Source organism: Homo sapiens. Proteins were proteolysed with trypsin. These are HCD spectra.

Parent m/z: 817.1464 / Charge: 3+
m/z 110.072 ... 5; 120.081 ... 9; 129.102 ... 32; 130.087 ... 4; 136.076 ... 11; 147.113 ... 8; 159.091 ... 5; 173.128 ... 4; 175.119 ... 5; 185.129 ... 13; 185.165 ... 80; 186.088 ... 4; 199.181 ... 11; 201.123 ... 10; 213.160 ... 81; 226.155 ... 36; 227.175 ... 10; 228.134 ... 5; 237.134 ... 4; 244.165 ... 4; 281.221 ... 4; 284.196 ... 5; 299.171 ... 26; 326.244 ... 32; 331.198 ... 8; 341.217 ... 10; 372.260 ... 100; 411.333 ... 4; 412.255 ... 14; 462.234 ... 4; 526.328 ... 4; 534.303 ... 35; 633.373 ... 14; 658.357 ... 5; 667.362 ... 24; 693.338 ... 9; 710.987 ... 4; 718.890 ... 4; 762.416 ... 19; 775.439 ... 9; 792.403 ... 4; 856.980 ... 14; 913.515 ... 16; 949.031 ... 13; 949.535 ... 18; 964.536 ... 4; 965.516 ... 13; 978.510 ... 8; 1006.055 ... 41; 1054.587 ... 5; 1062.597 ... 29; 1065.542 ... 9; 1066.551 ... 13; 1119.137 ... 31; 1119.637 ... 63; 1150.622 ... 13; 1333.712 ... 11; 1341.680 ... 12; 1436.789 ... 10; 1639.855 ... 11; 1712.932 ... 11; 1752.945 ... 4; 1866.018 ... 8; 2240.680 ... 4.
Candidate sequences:
1) LVLLNAIYLSAKWKTTFDPKK (99%)
PTMs: none
Monoisotopic mass: 2448.4145 Da
Precursor error: +1.2 ppm
Order not fixed by the main ion series: L1-V2, S10-K12, W13-D18, P19-K20
Ion assignments:
  147.113 y1 +K
  372.260 y3 +PK
  1150.622 y9
  1436.789 y12 +SAK
  775.439 y13²⁺ +L
  1712.932 y14 +Y
  913.515 y15²⁺ +I
  949.031 y16²⁺ +A
  1006.055 y17²⁺ +N
  1062.597 y18²⁺ +L
  1119.137 y19²⁺ +L
  213.160 b2 +LV
  326.244 b3 +L
  129.102 y1-H2O
  130.087 y1-NH3
  185.165 a2
  173.128 LS-CO internal
  185.129 AI internal
  186.088 NA internal
  199.181 LL-CO internal
  201.123 LS internal
  226.155 PK internal
  227.175 LL internal
  228.134 LN internal
  299.171 LNA internal
  331.198 KTT internal
  341.217 LLN internal
  412.255 LLNA internal
  462.234 NAIY internal
  120.081 immonium F
  136.076 immonium Y
  159.091 immonium W
  949.535 y16²⁺ M+1
  1119.637 y19²⁺ M+1